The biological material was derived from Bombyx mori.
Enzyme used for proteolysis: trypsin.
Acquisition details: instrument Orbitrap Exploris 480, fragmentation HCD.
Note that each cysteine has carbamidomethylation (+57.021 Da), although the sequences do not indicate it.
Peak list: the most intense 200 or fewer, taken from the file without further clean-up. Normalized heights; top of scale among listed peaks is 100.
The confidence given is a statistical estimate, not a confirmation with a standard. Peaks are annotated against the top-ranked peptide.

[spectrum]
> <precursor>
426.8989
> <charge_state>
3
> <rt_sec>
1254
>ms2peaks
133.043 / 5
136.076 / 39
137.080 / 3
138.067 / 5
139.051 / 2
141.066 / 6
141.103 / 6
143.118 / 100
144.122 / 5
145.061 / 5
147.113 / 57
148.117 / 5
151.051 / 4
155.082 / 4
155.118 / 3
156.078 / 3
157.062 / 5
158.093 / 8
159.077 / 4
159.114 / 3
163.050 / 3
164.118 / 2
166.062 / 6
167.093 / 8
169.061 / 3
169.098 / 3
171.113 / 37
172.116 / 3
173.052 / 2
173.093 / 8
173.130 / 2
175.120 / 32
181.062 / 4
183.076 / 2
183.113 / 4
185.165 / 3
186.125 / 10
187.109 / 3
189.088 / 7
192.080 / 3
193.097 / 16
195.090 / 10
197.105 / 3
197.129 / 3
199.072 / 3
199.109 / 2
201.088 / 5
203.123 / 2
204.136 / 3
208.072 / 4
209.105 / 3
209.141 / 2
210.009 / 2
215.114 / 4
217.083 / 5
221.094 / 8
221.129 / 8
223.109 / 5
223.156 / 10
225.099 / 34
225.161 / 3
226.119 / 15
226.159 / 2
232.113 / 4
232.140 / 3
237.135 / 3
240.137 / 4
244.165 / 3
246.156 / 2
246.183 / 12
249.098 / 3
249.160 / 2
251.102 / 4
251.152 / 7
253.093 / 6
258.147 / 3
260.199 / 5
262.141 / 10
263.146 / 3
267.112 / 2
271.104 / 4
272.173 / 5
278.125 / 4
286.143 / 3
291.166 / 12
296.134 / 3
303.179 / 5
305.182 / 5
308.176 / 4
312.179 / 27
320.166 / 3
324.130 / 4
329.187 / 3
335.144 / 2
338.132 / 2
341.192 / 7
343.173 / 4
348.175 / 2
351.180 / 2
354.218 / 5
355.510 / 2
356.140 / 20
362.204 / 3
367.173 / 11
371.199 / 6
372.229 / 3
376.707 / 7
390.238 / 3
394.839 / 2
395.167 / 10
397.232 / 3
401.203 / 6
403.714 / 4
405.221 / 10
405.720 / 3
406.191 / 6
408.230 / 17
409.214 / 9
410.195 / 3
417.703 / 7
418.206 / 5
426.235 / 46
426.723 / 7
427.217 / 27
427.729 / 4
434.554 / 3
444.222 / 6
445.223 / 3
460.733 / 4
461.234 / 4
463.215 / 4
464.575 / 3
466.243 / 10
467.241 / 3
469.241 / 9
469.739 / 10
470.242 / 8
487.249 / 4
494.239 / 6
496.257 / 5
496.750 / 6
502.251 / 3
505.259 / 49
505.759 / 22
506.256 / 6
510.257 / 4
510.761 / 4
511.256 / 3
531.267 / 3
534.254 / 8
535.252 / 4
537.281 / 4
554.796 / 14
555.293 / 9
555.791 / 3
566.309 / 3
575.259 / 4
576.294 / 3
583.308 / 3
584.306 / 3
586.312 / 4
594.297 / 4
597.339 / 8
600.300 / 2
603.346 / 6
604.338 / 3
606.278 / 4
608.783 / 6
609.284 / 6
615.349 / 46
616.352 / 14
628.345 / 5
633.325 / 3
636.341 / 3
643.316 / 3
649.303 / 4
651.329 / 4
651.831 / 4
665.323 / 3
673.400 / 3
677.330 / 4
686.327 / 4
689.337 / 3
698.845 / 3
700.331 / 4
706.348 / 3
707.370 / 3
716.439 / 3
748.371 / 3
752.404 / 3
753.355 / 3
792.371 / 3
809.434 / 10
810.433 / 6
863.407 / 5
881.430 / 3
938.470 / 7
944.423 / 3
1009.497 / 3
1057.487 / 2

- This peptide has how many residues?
  Peptide length = 12 residues.

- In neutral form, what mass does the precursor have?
  Using (m/z − 1.00728) × 3, the mass is 1277.675 Da.

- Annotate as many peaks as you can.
  143.118: a2
144.122: a2 13C
147.113: y1
148.117: y1 13C
171.113: b2
172.116: b2 13C
187.109: y3-NH3^2+
262.141: y2
263.146: y2 13C
308.176: y5^2+
324.130: int(EGH)
372.229: y3-H2O
376.707: y6^2+
390.238: y3
395.167: int(AEGH)
405.221: y7^2+
405.720: y7^2+ 13C
460.733: y8-H2O^2+
461.234: y8-H2O^2+ 13C
469.241: int(PQKD)
469.739: y8^2+
470.242: y8^2+ 13C
496.257: y9-H2O^2+
496.750: y9-NH3^2+
505.259: y9^2+
505.759: y9^2+ 13C
554.796: y10^2+
555.293: y10^2+ 13C
555.791: y10^2+ 13C2
597.339: y5-H2O
615.349: y5
616.352: y5 13C
752.404: y6
809.434: y7
810.433: y7 13C
938.470: y8

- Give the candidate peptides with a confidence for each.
  GLVAEGHPQKDK
Confidence: 99%
Other candidates: n/a

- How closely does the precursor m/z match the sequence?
  The m/z calculates to 426.8982, so the error is +1.6 ppm.

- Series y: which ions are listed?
  y1, y2, y3, y5, y6, y7, y8, y9 and y10.

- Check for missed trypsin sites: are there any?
  Cleavage did not occur after K10; the total is 1.